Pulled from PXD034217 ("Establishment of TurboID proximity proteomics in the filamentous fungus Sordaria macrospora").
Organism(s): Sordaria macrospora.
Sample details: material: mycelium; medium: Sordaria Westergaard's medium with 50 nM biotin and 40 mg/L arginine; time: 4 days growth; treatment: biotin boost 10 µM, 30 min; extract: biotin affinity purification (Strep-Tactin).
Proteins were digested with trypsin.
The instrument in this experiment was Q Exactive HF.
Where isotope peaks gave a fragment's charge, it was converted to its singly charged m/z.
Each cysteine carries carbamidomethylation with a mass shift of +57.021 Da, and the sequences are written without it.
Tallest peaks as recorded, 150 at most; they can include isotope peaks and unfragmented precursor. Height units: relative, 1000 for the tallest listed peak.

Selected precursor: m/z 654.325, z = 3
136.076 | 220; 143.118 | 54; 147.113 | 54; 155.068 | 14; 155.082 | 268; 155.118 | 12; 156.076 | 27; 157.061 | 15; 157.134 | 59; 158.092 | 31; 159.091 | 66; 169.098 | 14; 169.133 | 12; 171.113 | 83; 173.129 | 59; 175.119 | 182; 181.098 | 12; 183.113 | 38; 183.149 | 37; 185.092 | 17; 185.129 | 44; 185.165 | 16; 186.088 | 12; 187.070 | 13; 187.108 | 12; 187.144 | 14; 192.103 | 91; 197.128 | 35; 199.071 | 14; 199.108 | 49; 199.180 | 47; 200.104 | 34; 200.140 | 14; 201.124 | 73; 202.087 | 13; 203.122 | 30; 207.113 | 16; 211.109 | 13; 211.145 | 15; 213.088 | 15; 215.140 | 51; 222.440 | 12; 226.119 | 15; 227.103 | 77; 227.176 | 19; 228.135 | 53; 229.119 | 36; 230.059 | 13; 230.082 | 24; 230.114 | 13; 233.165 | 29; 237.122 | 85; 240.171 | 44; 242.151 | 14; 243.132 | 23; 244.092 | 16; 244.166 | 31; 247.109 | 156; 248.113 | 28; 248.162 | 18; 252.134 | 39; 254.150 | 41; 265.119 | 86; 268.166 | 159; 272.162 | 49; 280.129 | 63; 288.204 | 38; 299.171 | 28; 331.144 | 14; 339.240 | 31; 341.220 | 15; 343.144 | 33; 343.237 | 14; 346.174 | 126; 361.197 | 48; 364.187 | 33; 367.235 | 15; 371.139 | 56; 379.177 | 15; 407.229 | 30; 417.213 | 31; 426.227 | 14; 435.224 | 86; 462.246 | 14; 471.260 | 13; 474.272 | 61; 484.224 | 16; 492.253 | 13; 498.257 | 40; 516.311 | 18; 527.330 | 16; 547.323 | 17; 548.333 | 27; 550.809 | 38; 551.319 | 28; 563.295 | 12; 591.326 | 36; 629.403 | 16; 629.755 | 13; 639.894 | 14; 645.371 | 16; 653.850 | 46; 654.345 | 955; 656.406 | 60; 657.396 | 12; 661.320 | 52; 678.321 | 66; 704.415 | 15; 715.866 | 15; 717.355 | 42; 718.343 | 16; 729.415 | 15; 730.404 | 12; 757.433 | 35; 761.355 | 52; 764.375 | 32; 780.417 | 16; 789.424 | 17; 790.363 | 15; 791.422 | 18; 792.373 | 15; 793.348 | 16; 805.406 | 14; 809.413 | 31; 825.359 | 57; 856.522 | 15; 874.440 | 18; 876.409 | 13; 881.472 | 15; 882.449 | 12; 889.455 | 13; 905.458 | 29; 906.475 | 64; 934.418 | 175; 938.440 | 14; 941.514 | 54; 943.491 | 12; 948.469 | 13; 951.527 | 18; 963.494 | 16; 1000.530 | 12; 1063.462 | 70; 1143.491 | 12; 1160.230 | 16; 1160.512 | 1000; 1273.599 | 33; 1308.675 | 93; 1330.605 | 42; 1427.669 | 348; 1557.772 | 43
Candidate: YTVAVPGLPESGEYHWR
Chance of being right: 0.99
Mods: none
Theoretical neutral mass: 1959.9479 Da
Matched intensity: 51%
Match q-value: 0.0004
Neutral mass: 1959.953 Da
Residues whose order the peaks leave open: Y1-T2, P6-G7, S11-G12
Peaks accounted for:
ion	m/z
y1	175.12
y2	361.20
y3	498.26
y4	661.32
y5	790.36
y7	934.42
y8	1063.46
y9	1160.51
y10	1273.60
y12	1427.67
b2	265.12
b3	364.19
b4	435.22
y1-NH3	158.09
y9-NH3	1143.49
b2-H2O	247.11
b3-H2O	346.17
b4-H2O	417.21
a2	237.12
a4	407.23
int VA-CO	143.12
int PG	155.08
int VP-CO	169.13
int VA	171.11
int TV-CO	173.13
int TV-H2O	183.11
int LP-CO	183.15
int GE	187.07
int VP	197.13
int PE-CO	199.11
int TV	201.12
int LP	211.15
int PE	227.10
int VPG	254.15
int AVP	268.17
int TVA	272.16
int VAVP	367.24
immonium Y	136.08
immonium W	159.09
b2-H2O iso1	248.11